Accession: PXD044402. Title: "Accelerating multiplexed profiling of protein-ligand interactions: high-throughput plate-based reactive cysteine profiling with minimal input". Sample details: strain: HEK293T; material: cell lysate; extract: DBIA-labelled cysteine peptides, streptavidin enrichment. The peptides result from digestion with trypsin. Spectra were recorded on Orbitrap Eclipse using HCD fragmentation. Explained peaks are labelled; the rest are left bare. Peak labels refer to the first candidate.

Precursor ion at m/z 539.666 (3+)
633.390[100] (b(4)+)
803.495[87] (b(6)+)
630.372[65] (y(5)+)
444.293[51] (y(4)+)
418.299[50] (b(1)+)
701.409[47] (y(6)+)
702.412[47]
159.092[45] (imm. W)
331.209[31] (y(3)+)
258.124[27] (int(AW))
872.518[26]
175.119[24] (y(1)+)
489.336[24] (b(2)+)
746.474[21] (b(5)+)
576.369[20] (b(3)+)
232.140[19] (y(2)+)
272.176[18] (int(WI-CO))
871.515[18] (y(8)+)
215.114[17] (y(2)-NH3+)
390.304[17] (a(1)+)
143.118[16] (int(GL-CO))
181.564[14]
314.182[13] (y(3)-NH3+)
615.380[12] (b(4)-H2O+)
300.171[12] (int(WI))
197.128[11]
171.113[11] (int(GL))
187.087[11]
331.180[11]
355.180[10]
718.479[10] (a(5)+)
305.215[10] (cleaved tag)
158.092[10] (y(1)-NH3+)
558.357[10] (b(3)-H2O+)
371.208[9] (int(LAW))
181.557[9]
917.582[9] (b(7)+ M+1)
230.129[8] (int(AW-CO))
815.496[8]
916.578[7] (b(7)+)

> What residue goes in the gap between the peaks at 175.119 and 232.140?
The match is glycine (G): gap 57.021, residue mass 57.021.

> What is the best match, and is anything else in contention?
[+304.2071]-IASGLGLAWIVGR
Confidence in the match: 99%

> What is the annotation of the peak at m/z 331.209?
The signal at m/z 331.209 is annotated y(3)+: the last 3 residues (VGR), charge 1+.

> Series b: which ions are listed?
b1, b2, b3, b4, b5, b6 and b7.

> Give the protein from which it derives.
Glutathione S-transferase 3, mitochondrial (MGST3, O14880), residues 85 to 97.